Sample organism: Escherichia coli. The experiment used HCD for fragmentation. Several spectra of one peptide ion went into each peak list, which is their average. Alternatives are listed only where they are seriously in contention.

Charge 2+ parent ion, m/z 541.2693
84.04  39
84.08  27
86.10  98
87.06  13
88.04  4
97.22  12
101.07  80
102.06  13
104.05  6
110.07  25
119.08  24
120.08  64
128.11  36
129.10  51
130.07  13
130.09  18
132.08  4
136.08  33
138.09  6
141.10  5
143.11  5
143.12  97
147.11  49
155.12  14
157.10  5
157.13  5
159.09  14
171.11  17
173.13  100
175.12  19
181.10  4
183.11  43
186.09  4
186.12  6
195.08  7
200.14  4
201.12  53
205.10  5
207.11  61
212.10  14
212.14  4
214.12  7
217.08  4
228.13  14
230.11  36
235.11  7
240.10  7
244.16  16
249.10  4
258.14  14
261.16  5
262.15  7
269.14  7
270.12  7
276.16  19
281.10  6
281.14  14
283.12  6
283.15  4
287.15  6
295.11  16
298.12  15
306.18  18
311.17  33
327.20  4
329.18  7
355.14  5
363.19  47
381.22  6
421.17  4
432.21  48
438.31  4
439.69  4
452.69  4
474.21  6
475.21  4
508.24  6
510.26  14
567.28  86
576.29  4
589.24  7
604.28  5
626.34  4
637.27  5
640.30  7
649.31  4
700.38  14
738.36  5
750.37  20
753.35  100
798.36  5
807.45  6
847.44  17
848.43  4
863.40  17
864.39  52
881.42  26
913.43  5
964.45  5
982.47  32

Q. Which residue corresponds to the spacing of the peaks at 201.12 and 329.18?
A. Gap: 128.06 | Match: glutamine (Q) | Residue mass: 128.06

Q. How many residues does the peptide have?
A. A total of 9 residues.

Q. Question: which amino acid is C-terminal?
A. Lysine (K)

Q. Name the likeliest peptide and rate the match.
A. VTQWGFSEK, probability 99%

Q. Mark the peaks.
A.
- Imm-E-H2O, 84.04
- Imm-K-NH3, 84.08
- Imm-Q, 101.07
- Imm-E, 102.06
- Imm-F, 120.08
- y1-H2O, 129.10
- y1-NH3, 130.09
- y1, 147.11
- Imm-W, 159.09
- a2, 173.13
- b2-H2O, 183.11
- b2, 201.12
- int GF, 205.10
- int FS-CO, 207.11
- int TQ-H2O, 212.10
- int SE, 217.08
- int TQ, 230.11
- int FS, 235.11
- y2-H2O, 258.14
- y2, 276.16
- b3-H2O, 311.17
- b3, 329.18
- y3, 363.19
- int GFSE, 421.17
- y7-H2O^2, 432.21
- y4, 510.26
- y5, 567.28
- y6, 753.35
- y7-H2O, 863.40
- y7-NH3, 864.39
- y7, 881.42
- y8-H2O, 964.45
- y8, 982.47

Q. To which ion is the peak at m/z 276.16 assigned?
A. You are looking at y2 at m/z 276.16, which corresponds to the last 2 residues (EK), charge 1+.

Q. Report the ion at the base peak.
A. The peak at m/z 753.35 is y6: the last 6 residues (WGFSEK), charge 1+.

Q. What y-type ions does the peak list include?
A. y1, y2, y3, y4, y5, y6, y7 and y8.